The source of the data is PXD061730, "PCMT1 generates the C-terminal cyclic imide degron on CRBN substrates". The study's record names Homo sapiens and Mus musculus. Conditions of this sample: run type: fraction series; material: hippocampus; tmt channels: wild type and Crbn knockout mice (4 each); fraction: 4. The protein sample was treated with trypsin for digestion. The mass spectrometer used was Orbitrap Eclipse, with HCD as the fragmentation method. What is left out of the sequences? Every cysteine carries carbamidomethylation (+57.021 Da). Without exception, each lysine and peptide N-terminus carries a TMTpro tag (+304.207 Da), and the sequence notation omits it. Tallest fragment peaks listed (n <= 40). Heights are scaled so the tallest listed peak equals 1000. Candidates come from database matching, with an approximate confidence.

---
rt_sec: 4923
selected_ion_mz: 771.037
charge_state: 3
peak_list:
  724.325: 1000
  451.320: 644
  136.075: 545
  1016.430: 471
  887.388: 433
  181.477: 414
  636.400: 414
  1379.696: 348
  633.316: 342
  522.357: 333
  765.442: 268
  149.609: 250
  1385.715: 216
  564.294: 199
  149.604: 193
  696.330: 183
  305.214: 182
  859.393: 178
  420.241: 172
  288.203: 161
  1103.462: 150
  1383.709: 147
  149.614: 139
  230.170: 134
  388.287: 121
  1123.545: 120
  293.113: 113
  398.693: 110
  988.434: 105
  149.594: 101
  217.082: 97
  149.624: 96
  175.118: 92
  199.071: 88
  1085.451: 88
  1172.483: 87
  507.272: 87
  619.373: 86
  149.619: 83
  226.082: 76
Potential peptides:
* DSGCYESSENLENAK | 0.99
Calculated monoisotopic mass: 2310.0931 Da
Share of listed intensity explained: 65%
Protein match: SAM and SH3 domain-containing protein 1 (Sash1, P59808)
Protein's organism: Mus musculus
Measured neutral mass: 2310.089 Da
Stretches of unproven order: S8-L11
Annotated peaks:
724.325 → b4
451.320 → y1
136.075 → Y immonium
1016.430 → b6
887.388 → b5
636.400 → y3
522.357 → y2
765.442 → y4
564.294 → b3
696.330 → a4
305.214 → cleaved tag
859.393 → a5
420.241 → b1
1103.462 → b7
293.113 → internal-YE
988.434 → a6
217.082 → internal-ES
199.071 → internal-ES-H2O
1085.451 → b7-H2O
1172.483 → b8-H2O
507.272 → b2
619.373 → y3-NH3